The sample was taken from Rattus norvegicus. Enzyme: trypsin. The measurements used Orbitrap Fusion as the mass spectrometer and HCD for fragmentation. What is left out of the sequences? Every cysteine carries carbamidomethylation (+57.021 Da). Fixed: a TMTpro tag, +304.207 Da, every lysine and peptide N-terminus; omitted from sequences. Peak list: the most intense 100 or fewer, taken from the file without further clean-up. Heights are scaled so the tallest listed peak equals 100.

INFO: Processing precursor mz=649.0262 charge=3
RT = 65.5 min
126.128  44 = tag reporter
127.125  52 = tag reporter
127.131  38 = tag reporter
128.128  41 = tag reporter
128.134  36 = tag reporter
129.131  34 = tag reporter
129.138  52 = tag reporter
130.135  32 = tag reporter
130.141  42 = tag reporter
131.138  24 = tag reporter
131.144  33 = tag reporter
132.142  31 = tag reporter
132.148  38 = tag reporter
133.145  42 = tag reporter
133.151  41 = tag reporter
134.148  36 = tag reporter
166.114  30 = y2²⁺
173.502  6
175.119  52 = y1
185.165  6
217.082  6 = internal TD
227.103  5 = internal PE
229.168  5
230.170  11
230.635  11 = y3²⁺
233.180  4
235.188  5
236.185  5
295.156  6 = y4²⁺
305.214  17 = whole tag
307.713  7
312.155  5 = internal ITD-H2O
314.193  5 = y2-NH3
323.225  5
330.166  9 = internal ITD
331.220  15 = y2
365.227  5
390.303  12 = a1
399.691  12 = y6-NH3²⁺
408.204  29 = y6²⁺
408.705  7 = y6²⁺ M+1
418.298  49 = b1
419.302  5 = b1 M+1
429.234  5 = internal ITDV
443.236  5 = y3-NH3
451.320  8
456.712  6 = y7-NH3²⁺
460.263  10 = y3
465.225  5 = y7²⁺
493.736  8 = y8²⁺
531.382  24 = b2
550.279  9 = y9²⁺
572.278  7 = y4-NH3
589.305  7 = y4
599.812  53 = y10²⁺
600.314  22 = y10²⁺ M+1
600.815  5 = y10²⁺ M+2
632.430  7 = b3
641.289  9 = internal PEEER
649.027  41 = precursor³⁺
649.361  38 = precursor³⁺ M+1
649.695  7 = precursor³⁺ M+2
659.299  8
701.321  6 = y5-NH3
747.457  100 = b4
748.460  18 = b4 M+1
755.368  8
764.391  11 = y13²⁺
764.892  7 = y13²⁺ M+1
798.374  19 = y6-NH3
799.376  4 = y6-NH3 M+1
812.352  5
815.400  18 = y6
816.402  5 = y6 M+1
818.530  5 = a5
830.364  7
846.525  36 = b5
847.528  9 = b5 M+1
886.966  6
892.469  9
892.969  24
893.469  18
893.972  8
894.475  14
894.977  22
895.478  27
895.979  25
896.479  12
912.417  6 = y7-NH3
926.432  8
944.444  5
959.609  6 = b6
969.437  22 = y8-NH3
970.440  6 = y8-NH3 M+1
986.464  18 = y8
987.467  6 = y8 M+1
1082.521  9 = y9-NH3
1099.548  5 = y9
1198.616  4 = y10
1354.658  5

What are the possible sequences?
IITDVIGNPEEERR [secure, 99%]

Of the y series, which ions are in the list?
y1, y2, y3, y4, y6, y7, y8, y9, y10 and y13.

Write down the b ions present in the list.
b1, b2, b3, b4, b5 and b6.

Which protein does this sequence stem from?
SWI/SNF-related matrix-associated actin-dependent regulator of chromatin subfamily D member 2 (Smarcd2, O54772), residues 481 to 494.